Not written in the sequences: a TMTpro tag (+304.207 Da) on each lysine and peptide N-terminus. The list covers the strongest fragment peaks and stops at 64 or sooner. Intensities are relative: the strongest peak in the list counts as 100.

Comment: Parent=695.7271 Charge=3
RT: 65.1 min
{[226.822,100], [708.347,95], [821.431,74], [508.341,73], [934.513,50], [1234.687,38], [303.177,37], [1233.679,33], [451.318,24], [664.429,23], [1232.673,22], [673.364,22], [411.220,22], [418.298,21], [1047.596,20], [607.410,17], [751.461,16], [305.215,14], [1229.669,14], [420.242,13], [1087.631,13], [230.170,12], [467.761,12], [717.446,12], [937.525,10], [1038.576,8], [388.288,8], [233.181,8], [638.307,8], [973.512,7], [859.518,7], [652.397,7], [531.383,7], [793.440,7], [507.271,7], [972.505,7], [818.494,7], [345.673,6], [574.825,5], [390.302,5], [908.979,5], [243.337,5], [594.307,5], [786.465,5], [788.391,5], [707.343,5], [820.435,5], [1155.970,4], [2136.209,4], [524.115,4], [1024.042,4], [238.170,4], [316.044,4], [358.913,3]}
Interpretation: SDSNILITGESGVGK (almost certain)
Modifications: only the fixed ones
Formula: C77[13C]14H155N19[15N]4O31
Share of listed intensity explained: 46%
Bond coverage: 12 of 14
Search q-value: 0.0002
Protein's organism: Bdellovibrio bacteriovorus
Stretches of unproven order: S1-D2, G9-E10
Ions assigned: whole tag (305.215) | y1 (451.318) | b2 (507.271) | y2 (508.341) | b3 (594.307) | y3 (607.410) | y4 (664.429) | b4 (708.347) | y5 (751.461) | a5 (793.440) | b5 (821.431) | b6 (934.513) | y7 (937.525) | y8 (1038.576) | b7 (1047.596)
Looks chimeric with: IIADAAIDAGR/2 at m/z 695.40, with y3 (303.177) | b2 (531.383) | y7 (673.364) | b4 (717.446) | y8 (788.391) | b6 (859.518) | y10 (972.505) | b8 (1087.631)

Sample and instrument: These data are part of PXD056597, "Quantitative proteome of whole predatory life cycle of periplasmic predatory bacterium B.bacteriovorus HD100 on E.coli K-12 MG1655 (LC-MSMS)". The sample comes from Bdellovibrio bacteriovorus HD100. Conditions of this sample: strain: HD100 and K-12 MG1655; material: cell pellet; genotype: wild type; medium: Ca/HEPES buffer. Enzyme used for proteolysis: trypsin. MS instrument: Orbitrap Fusion Lumos.